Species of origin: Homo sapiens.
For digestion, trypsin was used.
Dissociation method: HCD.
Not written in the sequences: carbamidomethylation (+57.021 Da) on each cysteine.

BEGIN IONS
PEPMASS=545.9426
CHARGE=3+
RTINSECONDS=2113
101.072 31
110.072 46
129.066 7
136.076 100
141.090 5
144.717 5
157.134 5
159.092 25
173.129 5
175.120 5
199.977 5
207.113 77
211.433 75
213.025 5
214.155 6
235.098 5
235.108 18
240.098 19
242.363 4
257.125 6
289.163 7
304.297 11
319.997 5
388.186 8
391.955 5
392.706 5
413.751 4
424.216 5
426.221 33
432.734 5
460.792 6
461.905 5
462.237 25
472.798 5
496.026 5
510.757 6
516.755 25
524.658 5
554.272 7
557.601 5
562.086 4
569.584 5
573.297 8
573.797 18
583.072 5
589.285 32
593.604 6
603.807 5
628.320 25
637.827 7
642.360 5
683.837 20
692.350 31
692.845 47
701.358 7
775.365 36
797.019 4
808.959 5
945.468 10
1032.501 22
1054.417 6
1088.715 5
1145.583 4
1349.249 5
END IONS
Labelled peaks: 101.072 [immonium Q], 110.072 [immonium H], 136.076 [immonium Y], 159.092 [immonium W], 175.120 [y1], 207.113 [a2], 235.108 [b2], 257.125 [int QQ], 289.163 [y2], 388.186 [y5^2+], 426.221 [y3], 516.755 [y8^2+], 573.297 [y9^2+], 589.285 [y4], 628.320 [y10-18^2+], 692.350 [y11-18^2+], 692.845 [y11-17^2+], 701.358 [y11^2+], 775.365 [y5], 945.468 [y7], 1032.501 [y8], 1145.583 [y9]
Candidates:
1) AYQQLSGLWYHNR	near certain
Modified residues: none; Elemental formula: C75H106N22O20; Bonds covered: 9 of 12; Species: Homo sapiens